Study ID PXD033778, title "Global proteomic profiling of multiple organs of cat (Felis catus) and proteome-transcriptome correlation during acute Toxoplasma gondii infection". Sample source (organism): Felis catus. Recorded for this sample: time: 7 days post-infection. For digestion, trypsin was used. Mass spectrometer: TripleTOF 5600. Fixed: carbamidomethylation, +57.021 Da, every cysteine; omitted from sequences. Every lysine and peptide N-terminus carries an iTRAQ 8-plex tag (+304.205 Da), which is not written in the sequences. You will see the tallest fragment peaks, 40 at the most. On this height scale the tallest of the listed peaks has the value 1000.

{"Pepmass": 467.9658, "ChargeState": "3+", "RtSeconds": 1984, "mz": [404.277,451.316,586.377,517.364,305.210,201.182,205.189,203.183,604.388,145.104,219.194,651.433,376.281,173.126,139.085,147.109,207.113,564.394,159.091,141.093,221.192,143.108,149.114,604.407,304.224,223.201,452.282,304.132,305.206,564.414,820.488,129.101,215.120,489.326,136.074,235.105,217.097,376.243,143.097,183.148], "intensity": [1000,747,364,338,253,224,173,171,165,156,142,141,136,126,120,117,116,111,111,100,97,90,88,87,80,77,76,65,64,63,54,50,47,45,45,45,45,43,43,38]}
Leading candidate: VLSFSLK
Probability correct: 0.99
Chemical formula: C52[13C]14H112N14[15N]2O16 | Theoretical neutral mass: 1400.8853 Da | Explained intensity: 58% | Bond coverage: 6 of 6 | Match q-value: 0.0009 | Protein: 2'-5' oligoadenylate synthase (OAS2, A0ABI7Y4I1) | Taxon: Felis catus | Order taken from the database: none
Marked peaks:
451.316 y1+
564.394 y2+
651.433 y3+
404.277 b1+
517.364 b2+
604.388 b3+
586.377 b3-H2O+
820.488 b5-H2O+
376.281 a1+
207.113 int SF-CO
217.097 int SF-H2O
235.105 int SF
305.210 cleaved tag